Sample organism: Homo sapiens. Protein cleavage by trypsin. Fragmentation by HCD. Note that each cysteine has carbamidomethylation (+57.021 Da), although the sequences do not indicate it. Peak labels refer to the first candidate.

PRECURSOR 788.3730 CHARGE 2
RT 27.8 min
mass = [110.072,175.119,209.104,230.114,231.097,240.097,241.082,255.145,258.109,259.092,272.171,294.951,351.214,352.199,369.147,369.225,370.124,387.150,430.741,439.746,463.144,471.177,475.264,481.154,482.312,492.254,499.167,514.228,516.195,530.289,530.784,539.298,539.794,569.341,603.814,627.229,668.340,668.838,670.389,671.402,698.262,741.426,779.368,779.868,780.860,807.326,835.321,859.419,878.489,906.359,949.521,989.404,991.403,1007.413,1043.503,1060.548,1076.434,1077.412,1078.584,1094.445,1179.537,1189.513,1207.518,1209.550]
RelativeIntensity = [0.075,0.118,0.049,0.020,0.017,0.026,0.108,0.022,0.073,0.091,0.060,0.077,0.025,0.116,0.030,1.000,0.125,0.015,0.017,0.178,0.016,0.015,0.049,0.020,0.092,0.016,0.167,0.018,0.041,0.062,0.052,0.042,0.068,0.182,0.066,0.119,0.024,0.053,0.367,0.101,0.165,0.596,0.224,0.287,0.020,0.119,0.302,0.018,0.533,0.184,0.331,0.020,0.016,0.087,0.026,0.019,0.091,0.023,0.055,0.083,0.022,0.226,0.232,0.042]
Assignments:
y(1) +R 175.119
y(2) +P 272.171
y(3) +P 369.225
y(4) +L 482.312
y(5) +S 569.341
y(6) +T 670.389
y(7) +A 741.426
y(8) +H 878.489
y(8)^2 439.746
y(9) +A 949.521
y(9)^2 475.264
y(10)^2 +Q 539.298
y(11)^2 +E 603.814
y(12)^2 +E 668.340
b(2) +[Gln->pyro-Glu]-QE 241.082
b(3) +E 370.124
b(4) +E 499.167
b(5) +Q 627.229
b(6) +A 698.262
b(7) +H 835.321
b(8) +A 906.359
b(9) +T 1007.413
b(10) +S 1094.445
b(11) +L 1207.518
y(2)-NH3 255.145
y(3)-H2O 351.214
y(3)-NH3 352.199
y(8)-H2O^2 430.741
y(10)-NH3 1060.548
y(10)-H2O^2 530.289
y(10)-NH3^2 530.784
b(4)-H2O 481.154
b(9)-H2O 989.404
b(10)-H2O 1076.434
b(10)-NH3 1077.412
b(11)-H2O 1189.513
a(7) 807.326
prec-H2O^2 779.368
prec-NH3^2 779.868
internal AH 209.104
internal EQ-CO 230.114
internal EE-CO 231.097
internal EQ-H2O 240.097
internal EQ 258.109
internal EE 259.092
internal EEQ 387.150
internal EEEQ 516.195
immonium H 110.072
Top hit: [Gln->pyro-Glu]-QEEEQAHATSLPPR (near certain)
PTMs: cyclisation to pyroglutamate on the N-terminus | Monoisotopic mass: 1574.7325 Da | Precursor error: -0.7 ppm | Share of listed intensity explained: 92% | Neutral mass: 1574.731 Da | Stretches of unproven order: Q1-E2